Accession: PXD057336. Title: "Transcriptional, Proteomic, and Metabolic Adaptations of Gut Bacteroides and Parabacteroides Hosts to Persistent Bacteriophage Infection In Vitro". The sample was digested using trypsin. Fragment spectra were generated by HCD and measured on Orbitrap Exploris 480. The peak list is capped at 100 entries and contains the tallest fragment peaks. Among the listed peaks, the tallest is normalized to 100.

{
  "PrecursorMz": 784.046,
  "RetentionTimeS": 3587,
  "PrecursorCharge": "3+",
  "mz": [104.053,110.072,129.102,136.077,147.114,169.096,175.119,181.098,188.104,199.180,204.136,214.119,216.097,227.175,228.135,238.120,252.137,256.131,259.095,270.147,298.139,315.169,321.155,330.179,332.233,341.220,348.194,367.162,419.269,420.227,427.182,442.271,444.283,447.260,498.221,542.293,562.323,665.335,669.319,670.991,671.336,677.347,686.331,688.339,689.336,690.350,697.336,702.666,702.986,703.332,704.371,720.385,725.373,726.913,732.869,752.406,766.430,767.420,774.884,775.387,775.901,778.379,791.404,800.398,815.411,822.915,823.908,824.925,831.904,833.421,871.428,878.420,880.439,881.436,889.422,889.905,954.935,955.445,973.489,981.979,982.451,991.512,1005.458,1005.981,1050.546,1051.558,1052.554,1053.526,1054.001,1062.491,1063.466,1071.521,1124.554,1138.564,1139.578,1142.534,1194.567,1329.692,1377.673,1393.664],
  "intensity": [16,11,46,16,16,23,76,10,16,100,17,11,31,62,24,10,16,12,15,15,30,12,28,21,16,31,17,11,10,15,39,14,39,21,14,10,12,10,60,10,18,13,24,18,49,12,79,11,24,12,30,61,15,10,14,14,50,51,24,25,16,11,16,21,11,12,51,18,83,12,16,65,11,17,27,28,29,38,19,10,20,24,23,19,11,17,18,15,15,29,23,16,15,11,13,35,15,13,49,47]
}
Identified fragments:
147.114 y1 +K
204.136 y2 +G
332.233 y3 +K
562.323 y5 +TE
677.347 y6 +D
791.404 y7 +N
878.420 y8 +S
991.512 y9 +I
1138.564 y10 +M[+15.9949]
1393.664 y13 +PGT
697.336 y13 2+
732.869 y14 2+ +A
831.904 y16 2+ +PT
889.422 y17 2+ +D
954.935 y18 2+ +M
1005.458 y19 2+ +T
1062.491 y20 2+ +N
227.175 b2 +LL
341.220 b3 +N
442.271 b4 +T
688.339 b6 +MD
129.102 y1-H2O
330.179 y6-H2O 2+
973.489 y9-H2O
774.884 y15-NH3 2+
822.915 y16-H2O 2+
1194.567 b12-H2O
199.180 a2
778.379 precursor-NH3 3+
238.120 int PGT-H2O
252.137 int PTA-H2O
256.131 int PGT
270.147 int PTA
315.169 int ISN
104.053 immonium M
775.387 y15-NH3 2+ M+1
955.445 y18 2+ M+1
Candidate: LLNTMDPTAPGTM[+15.9949]ISNDTEKGK
Confidence: probable
Alternatives: LLNTM[+15.9949]DPTAPGTMISNDTEKGK - outside chance
Positional isomers that this scan does not fully resolve.
Theoretical neutral mass: 2349.1192 Da
Intensity explained: 42%
Bond coverage: 16 of 21
Stretches of unproven order: P7-T8, P10-T12, T18-E19